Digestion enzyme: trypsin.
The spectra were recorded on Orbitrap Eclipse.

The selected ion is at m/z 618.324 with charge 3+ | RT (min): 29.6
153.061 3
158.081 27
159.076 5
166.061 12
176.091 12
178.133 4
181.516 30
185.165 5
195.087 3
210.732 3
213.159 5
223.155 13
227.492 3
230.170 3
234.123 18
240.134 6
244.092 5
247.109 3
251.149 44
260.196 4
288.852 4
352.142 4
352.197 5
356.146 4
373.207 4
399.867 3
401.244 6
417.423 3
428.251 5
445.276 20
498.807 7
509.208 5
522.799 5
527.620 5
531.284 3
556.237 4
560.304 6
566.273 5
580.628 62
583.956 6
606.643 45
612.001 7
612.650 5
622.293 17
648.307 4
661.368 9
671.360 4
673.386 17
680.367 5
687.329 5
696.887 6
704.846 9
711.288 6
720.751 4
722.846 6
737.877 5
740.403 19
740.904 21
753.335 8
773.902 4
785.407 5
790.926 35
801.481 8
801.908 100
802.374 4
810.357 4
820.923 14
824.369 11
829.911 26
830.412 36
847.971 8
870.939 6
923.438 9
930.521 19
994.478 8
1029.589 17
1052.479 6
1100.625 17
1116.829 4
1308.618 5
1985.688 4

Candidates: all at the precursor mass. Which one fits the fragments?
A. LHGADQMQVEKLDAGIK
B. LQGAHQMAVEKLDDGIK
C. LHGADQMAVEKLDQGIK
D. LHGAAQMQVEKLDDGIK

C

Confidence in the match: very high
Ion assignments:
260.196 → y2+
445.276 → y4+
560.304 → y5+
673.386 → y6+
801.481 → y7+
401.244 → y7++
930.521 → y8+
1029.589 → y9+
1100.625 → y10+
680.367 → y12++
737.877 → y13++
801.908 → y15++
580.628 → y16+++
251.149 → b2+
622.293 → b6+
753.335 → b7+
824.369 → b8+
923.438 → b9+
1052.479 → b10+
704.846 → b13++
428.251 → y4-NH3+
671.360 → y12-H2O++
223.155 → a2+
612.650 → precursor-NH3+++
244.092 → int. GAD